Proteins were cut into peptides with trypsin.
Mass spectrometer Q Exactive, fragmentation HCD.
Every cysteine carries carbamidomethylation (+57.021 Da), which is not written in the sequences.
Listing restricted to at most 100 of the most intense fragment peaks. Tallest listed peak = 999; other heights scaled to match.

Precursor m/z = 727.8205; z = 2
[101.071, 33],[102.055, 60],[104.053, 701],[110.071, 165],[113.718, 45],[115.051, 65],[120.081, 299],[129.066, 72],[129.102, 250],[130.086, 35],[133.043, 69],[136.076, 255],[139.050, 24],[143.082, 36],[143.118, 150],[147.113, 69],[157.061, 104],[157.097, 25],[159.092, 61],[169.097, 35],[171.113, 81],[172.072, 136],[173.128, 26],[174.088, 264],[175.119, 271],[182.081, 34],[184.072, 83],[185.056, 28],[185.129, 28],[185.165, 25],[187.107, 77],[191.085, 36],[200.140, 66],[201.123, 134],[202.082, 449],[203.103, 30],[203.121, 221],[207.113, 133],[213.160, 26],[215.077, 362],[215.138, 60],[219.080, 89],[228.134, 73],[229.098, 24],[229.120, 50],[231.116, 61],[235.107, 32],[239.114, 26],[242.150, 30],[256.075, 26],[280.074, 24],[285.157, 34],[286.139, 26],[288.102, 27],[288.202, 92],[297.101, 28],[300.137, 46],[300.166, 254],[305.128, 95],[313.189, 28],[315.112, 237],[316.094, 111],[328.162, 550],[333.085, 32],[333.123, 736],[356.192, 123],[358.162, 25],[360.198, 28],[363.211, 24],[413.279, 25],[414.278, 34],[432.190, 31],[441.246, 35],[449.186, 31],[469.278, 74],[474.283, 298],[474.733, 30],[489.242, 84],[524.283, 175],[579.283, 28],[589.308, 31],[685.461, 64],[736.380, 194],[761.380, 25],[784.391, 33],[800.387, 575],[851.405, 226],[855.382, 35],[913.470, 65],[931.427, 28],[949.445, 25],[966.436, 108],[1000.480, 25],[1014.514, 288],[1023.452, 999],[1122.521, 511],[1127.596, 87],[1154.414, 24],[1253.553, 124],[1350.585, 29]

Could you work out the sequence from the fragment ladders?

With a charge of 2+, the precursor at m/z 727.8205 amounts to 1453.626 Da as a neutral molecule.

y-ion series, C-terminus onward, starting at 19.018 (water plus a proton):
y1 175.119: +156.101 = R
y2 288.202: +113.083 = L/I
y3 474.283: +186.081 = W
y4 589.308: +115.025 = D
y5 736.380: +147.072 = F
y6 851.405: +115.025 = D
y7 966.436: +115.031 = D
y8 1023.452: +57.016 = G
y9 1122.521: +99.069 = V
y10 1253.553: +131.032 = M
MH+ minus the last y ion: 201.08 = possibly N + S

b-ion ladder, read starting at the N-terminus, from a single proton (1.007):
b2 202.082: +201.075 = possibly N + S
b3 333.123: +131.041 = M
b4 432.190: +99.067 = V

Together the steps give <gap 201.075>MVGDDFDWLR, with each open stretch written as its mass. L = Leu or Ile.

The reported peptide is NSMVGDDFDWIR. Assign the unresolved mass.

- NS: calculated 201.075, observed 201.075
Its calculated mass is 1453.630 Da, and the precursor gives 1453.626.

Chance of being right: 0.99
Assigned peaks: 104.053 -> Imm-M; 120.081 -> Imm-F; 129.102 -> internal-VG-CO; 157.097 -> internal-VG; 159.092 -> Imm-W; 174.088 -> a2; 175.119 -> y1; 184.072 -> b2-H2O; 185.056 -> b2-NH3; 191.085 -> internal-SM-CO; 202.082 -> b2; 203.121 -> internal-MV-CO; 219.080 -> internal-SM; 231.116 -> internal-MV; 288.202 -> y2; 305.128 -> a3; 315.112 -> b3-H2O; 316.094 -> b3-NH3; 333.123 -> b3; 432.190 -> b4; 474.283 -> y3; 589.308 -> y4; 736.380 -> y5; 851.405 -> y6; 966.436 -> y7; 1023.452 -> y8; 1122.521 -> y9; 1253.553 -> y10